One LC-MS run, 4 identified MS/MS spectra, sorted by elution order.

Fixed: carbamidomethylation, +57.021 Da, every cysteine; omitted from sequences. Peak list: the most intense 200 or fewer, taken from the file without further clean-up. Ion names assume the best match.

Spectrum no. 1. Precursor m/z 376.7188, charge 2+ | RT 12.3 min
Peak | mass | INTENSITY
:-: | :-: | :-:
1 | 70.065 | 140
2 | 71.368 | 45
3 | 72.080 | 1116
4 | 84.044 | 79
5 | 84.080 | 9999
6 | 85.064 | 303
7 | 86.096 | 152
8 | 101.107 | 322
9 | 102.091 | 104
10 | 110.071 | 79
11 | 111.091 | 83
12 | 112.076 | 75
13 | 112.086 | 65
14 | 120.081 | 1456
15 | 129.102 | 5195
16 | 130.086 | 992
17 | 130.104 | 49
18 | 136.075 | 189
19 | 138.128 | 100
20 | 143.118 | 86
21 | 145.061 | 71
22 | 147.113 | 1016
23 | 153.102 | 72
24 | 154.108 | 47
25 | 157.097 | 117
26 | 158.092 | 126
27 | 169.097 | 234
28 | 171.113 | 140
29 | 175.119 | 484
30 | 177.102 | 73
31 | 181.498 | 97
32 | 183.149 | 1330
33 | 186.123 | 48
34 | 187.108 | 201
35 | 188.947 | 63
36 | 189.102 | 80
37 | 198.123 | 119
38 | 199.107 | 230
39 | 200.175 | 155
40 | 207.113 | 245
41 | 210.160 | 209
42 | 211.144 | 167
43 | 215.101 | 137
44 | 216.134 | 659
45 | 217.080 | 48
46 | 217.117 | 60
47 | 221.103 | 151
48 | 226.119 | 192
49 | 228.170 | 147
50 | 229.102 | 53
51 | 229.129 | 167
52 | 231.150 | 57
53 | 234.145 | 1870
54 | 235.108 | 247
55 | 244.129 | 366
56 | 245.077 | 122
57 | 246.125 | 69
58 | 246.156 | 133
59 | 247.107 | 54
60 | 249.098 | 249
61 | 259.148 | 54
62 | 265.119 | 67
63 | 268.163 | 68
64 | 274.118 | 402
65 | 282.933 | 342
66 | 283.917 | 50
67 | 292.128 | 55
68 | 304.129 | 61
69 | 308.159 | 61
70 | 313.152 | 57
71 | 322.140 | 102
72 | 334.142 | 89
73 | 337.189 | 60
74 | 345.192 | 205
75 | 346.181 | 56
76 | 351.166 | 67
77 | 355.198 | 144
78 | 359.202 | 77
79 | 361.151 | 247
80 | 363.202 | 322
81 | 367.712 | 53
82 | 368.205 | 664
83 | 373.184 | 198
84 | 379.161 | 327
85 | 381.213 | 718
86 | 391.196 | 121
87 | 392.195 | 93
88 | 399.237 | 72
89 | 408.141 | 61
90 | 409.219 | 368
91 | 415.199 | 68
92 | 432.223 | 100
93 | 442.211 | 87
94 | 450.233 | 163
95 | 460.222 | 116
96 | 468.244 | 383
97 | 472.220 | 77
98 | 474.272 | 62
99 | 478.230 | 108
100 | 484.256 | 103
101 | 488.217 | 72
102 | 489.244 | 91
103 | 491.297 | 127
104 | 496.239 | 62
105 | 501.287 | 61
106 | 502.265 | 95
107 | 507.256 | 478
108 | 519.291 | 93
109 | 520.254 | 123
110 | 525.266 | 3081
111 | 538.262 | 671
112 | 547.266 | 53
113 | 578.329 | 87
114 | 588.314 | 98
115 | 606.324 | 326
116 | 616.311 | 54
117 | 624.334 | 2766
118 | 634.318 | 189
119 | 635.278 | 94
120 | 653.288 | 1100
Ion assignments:
mz,ion
147.113,y1
234.145,y2
381.213,y3
468.244,y4
525.266,y5
624.334,y6
228.170,b2
519.291,b5
606.324,b6
129.102,y1-H2O
130.086,y1-NH3
216.134,y2-H2O
217.117,y2-NH3
363.202,y3-H2O
450.233,y4-H2O
507.256,y5-H2O
210.160,b2-H2O
211.144,b2-NH3
268.163,b3-NH3
355.198,b4-NH3
501.287,b5-H2O
502.265,b5-NH3
588.314,b6-H2O
101.107,a1
200.175,a2
491.297,a5
578.329,a6
367.712,precursor-H2O^2+
368.205,precursor-NH3^2+
226.119,int(VGS-H2O)
244.129,int(VGS)
274.118,int(GSF-H2O)
292.128,int(GSF)
304.129,int(SFS-H2O)
322.140,int(SFS)
379.161,int(GSFS)
391.196,int(VGSF)
72.080,immonium V
84.080,immonium K-NH3
120.081,immonium F
130.104,y1-H2O M+1
Peptide call: KVGSFSK
Reliability: 99%
Modified residues: none | Calculated mass: 751.4228 Da | Precursor error: +0.3 ppm | Observed mass: 751.423 Da

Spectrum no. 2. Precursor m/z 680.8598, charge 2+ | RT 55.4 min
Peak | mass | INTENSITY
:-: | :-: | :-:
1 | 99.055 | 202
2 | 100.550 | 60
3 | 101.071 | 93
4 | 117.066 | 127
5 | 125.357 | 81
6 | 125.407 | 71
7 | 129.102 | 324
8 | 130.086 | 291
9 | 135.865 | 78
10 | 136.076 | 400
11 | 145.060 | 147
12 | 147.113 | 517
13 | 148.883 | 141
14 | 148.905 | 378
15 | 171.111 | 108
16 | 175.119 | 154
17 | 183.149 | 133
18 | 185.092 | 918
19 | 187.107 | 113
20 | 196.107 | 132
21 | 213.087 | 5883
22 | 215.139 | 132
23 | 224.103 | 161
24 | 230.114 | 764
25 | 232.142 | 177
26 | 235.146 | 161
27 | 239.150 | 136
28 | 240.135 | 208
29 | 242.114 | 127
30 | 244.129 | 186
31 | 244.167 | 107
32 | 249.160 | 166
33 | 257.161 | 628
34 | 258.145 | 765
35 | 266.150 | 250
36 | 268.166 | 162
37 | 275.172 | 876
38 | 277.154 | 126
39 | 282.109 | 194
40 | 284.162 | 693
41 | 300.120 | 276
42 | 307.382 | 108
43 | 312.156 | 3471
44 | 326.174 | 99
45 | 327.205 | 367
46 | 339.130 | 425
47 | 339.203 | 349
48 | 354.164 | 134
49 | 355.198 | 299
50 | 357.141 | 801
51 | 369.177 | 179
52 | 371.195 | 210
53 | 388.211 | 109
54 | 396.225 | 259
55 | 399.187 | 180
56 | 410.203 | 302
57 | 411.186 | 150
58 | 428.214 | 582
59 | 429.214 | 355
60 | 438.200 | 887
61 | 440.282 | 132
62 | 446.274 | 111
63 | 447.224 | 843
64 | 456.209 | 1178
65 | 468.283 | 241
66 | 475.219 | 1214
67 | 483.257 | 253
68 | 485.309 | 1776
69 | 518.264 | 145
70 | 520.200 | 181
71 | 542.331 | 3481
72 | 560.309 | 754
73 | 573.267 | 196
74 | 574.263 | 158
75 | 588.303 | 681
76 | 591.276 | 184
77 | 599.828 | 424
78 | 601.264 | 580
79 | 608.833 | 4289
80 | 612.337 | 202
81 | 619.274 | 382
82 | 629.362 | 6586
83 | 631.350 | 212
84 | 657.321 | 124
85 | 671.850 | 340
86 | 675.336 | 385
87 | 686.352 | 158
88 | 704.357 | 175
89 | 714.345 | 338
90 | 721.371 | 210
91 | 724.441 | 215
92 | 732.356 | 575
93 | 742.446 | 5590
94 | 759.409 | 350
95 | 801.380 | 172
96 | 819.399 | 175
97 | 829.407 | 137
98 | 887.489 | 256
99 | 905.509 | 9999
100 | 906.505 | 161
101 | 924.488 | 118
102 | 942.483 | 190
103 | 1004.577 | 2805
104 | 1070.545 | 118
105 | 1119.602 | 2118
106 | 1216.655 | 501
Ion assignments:
mz,ion
147.113,y1
275.172,y2
485.309,y4
542.331,y5
629.362,y6
742.446,y7
905.509,y8
1004.577,y9
1119.602,y10
560.309,y10^2+
1216.655,y11
608.833,y11^2+
145.060,b2
242.114,b3
357.141,b4
456.209,b5
619.274,b6
732.356,b7
129.102,y1-H2O
130.086,y1-NH3
257.161,y2-H2O
258.145,y2-NH3
468.283,y4-NH3
612.337,y6-NH3
724.441,y7-H2O
599.828,y11-H2O^2+
224.103,b3-H2O
339.130,b4-H2O
438.200,b5-H2O
601.264,b6-H2O
714.345,b7-H2O
801.380,b8-H2O
117.066,a2
428.214,a5
591.276,a6
704.357,a7
671.850,precursor-H2O^2+
185.092,int(SP)
213.087,int(PD)
249.160,int(YL-CO)
268.166,int(GPI)
277.154,int(YL)
282.109,int(SPD-H2O)
300.120,int(SPD)
312.156,int(PDV)
339.203,int(PIQ)
355.198,int(LSGP)
396.225,int(GPIQ)
399.187,int(SPDV)
475.219,int(PDVY)
588.303,int(PDVYL)
675.336,int(PDVYLS)
101.071,immonium Q
136.076,immonium Y
429.214,a5 M+1
906.505,y8 M+1
Peptide call: GSPDVYLSGPIQK
Reliability: 99%
Modified residues: none | Calculated mass: 1359.7034 Da | Precursor error: +1.2 ppm | Observed mass: 1359.705 Da

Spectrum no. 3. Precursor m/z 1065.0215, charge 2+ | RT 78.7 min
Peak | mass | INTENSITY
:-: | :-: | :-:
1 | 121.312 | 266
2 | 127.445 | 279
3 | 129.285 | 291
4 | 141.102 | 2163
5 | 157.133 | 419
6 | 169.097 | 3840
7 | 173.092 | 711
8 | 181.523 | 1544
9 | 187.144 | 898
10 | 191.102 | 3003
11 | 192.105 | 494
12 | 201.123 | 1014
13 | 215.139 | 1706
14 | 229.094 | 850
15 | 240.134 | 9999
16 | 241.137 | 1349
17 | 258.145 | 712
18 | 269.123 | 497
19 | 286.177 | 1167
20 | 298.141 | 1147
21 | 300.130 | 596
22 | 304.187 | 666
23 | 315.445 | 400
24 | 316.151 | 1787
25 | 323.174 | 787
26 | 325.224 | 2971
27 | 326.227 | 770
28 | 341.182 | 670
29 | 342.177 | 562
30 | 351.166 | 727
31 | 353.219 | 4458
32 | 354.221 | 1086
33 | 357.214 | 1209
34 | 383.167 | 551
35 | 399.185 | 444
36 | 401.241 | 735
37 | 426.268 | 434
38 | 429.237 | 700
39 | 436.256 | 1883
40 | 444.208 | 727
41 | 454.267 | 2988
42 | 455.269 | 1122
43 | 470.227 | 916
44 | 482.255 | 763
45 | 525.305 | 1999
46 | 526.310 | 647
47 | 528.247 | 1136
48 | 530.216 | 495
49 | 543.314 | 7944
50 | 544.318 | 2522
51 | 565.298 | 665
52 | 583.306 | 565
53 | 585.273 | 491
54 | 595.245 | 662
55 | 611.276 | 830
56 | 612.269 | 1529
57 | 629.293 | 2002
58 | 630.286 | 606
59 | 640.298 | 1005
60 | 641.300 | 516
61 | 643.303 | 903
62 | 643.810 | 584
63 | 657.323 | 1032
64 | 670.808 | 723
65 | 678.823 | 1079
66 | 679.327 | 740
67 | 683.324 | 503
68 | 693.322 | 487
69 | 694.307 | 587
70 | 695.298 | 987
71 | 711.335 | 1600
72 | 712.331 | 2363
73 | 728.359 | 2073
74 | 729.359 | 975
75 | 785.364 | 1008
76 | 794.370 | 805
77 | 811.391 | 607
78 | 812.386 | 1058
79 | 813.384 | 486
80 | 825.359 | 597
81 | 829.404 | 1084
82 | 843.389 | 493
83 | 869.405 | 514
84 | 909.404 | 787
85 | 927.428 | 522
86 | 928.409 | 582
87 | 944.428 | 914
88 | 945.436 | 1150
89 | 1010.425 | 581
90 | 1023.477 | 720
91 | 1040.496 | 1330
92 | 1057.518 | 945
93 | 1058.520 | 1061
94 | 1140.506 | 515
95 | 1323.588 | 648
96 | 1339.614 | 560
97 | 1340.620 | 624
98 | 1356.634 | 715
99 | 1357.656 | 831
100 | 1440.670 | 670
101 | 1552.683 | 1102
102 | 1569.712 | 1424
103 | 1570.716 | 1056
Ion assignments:
mz,ion
191.102,y2
304.187,y3
543.314,y6
201.123,b2
316.151,b3
429.237,b4
657.323,b6
728.359,b7
829.404,b8
944.428,b9
1057.518,b10
1356.634,b13
173.092,y2-H2O
286.177,y3-H2O
357.214,y4-H2O
525.305,y6-H2O
298.141,b3-H2O
640.298,b6-NH3
711.335,b7-NH3
811.391,b8-H2O
812.386,b8-NH3
1040.496,b10-NH3
1339.614,b13-NH3
1440.670,b14-NH3
1569.712,b15-NH3
401.241,a4
240.134,int(PAA)
300.130,int(NNA)
342.177,int(LNN)
353.219,int(PAAL)
399.185,int(ATEP)
444.208,int(TDLN)
454.267,int(PAALT)
192.105,y2 M+1
241.137,int(PAA) M+1
354.221,int(PAAL) M+1
455.269,int(PAALT) M+1
526.310,y6-H2O M+1
544.318,y6 M+1
641.300,b6-NH3 M+1
729.359,b7 M+1
813.384,b8-NH3 M+1
1058.520,b10 M+1
1340.620,b13-NH3 M+1
1570.716,b15-NH3 M+1
Peptide call: VTDLNNATDLNNATEPAALTA
Reliability: 99%
Modified residues: none | Calculated mass: 2128.0284 Da | Precursor error: +0.0 ppm | Observed mass: 2128.028 Da

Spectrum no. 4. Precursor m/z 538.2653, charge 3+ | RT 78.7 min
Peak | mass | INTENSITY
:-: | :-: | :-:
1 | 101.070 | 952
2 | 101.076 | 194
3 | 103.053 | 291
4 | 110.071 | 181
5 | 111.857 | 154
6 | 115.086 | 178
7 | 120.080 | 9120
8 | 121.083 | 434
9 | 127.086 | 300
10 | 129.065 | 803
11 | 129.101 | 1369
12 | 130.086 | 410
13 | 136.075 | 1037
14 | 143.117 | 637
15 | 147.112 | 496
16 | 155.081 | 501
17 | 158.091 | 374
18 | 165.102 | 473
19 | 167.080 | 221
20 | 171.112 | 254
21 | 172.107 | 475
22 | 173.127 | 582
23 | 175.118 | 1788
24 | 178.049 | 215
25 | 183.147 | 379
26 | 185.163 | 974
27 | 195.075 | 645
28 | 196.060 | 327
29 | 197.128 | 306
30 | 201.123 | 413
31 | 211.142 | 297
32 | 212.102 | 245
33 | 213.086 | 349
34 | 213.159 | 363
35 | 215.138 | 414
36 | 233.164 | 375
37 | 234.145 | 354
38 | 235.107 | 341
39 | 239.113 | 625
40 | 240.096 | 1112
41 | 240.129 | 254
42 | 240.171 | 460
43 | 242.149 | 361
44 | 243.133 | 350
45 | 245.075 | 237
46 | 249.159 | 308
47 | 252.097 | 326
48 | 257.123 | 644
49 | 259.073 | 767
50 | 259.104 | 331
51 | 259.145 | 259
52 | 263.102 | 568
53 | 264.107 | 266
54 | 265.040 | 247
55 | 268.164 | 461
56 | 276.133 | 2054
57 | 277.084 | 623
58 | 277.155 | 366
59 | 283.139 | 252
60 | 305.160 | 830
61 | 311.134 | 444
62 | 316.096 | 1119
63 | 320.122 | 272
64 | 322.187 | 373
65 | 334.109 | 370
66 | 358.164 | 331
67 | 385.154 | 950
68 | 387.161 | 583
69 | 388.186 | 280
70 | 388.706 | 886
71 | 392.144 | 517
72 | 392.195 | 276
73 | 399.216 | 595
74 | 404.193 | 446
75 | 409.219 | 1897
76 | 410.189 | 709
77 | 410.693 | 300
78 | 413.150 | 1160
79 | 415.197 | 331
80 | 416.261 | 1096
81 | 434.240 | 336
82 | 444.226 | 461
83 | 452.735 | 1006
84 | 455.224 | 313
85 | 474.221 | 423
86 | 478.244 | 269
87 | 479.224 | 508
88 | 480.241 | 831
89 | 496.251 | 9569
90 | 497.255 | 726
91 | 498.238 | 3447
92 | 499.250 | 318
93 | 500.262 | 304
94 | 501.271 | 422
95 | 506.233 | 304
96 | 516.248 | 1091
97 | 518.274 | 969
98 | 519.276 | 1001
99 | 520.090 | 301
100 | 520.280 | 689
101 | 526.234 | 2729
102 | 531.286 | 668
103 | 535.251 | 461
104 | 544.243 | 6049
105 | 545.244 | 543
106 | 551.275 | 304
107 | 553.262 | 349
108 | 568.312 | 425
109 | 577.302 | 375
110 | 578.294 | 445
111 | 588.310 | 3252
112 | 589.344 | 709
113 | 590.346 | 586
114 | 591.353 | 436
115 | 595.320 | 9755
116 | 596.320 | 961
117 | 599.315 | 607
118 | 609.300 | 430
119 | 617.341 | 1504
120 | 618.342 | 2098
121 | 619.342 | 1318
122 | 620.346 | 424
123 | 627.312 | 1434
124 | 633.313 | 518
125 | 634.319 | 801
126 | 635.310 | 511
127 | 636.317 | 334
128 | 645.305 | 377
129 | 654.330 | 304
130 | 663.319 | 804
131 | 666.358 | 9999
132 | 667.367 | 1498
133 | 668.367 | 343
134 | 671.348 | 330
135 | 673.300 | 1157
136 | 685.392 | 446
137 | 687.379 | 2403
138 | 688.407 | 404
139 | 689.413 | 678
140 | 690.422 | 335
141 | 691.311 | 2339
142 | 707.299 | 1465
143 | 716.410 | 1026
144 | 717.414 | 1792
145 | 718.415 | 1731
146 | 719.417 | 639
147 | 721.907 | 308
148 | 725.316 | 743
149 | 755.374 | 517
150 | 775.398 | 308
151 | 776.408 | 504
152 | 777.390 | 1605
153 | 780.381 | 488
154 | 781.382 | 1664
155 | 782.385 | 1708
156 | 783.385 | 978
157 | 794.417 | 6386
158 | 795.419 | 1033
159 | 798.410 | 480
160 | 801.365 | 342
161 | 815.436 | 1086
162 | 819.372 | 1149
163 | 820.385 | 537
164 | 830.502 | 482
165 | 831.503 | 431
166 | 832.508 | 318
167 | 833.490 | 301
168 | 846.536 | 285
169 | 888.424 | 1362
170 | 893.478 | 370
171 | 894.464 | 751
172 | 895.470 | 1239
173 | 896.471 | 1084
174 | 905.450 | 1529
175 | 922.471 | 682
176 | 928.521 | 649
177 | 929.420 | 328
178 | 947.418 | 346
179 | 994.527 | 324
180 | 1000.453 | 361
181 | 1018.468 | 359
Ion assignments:
mz,ion
175.118,y1
322.187,y2
409.219,y3
496.251,y4
595.320,y5
666.358,y6
794.417,y7
922.471,y8
277.084,b2
334.109,b3
544.243,b5
691.311,b6
819.372,b7
947.418,b8
1018.468,b9
158.091,y1-NH3
305.160,y2-NH3
392.195,y3-NH3
478.244,y4-H2O
479.224,y4-NH3
577.302,y5-H2O
578.294,y5-NH3
776.408,y7-H2O
777.390,y7-NH3
388.706,y7-H2O^2+
905.450,y8-NH3
452.735,y8-H2O^2+
213.086,b2-CH4SO
259.073,b2-H2O
316.096,b3-H2O
413.150,b4-H2O
526.234,b5-H2O
627.312,b6-CH4SO
673.300,b6-H2O
755.374,b7-CH4SO
801.365,b7-H2O
929.420,b8-H2O
1000.453,b9-H2O
516.248,a5
663.319,a6
127.086,int(GP-CO)
143.117,int(AV-CO)
155.081,int(GP)
171.112,int(AV)
183.147,int(PL-CO)
211.142,int(PL)
235.107,int(SF)
257.123,int(QQ)
268.164,int(GPL)
276.133,int(FQ)
404.193,int(FQQ)
415.197,int(M(+15.99)GPL)
101.070,immonium Q
120.080,immonium F
121.083,immonium F M+1
497.255,y4 M+1
545.244,b5 M+1
596.320,y5 M+1
667.367,y6 M+1
668.367,y6 M+2
795.419,y7 M+1
Peptide call: EM(+15.99)GPLFQQAVSSFR
Reliability: 99%
Modified residues: oxidation on M2 | Calculated mass: 1611.7715 Da | Precursor error: +1.6 ppm | Observed mass: 1611.774 Da
Probably mixed in: RPYTVVLFDEIEK [z=3] - y1 147.112, b4 518.274, b5 617.341, y5 633.313, b6 716.410, y6 780.381

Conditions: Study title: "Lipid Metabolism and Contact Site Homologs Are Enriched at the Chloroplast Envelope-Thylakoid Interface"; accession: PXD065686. Organism(s): Lathyrus oleraceus. The study asks how lipids move from the chloroplast envelope to the thylakoid membrane, testing for direct membrane contacts. Pea chloroplast membranes were split into inner envelope and thylakoid fractions and then separated on continuous sucrose gradients. Serial gradient fractions were profiled by proteomics to find proteins enriched in an intermediate-density membrane population. Sample conditions: material: chloroplast membrane fraction; extract: sucrose gradient membrane fraction, in-gel tryptic digest. Proteins were subjected to digestion with trypsin. Measured on Orbitrap Eclipse.